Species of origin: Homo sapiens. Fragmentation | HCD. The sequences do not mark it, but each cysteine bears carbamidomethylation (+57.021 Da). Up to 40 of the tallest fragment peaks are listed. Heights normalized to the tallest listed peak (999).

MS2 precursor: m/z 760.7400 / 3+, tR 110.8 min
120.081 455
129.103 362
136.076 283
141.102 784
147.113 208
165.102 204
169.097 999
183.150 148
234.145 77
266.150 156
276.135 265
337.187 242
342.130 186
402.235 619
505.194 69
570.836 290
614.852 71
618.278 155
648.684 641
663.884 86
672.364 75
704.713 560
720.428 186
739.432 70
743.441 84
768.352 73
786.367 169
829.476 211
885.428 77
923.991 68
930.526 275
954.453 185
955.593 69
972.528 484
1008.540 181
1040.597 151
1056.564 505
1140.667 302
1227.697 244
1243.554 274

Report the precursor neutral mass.
(m/z − 1.00728) × 3 = 2279.198 Da.

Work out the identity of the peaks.
129.103 (y1-H2O), 136.076 (immonium Y), 141.102 (a2), 147.113 (y1), 169.097 (b2), 234.145 (y2), 266.150 (b3), 337.187 (b4), 342.130 (int(PDE)), 402.235 (y4), 505.194 (int(PDEY)), 570.836 (y11 2+), 618.278 (int(PDEYL)), 663.884 (y13 2+), 672.364 (y19 3+), 704.713 (y20 3+), 720.428 (y14 2+), 829.476 (y8), 923.991 (y17 2+), 930.526 (y9), 954.453 (b9), 972.528 (y18 2+), 1056.564 (y20 2+), 1140.667 (y11), 1227.697 (y12)

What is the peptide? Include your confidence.
1. PAPAPDEYLVSPITGEKIPASK (99%)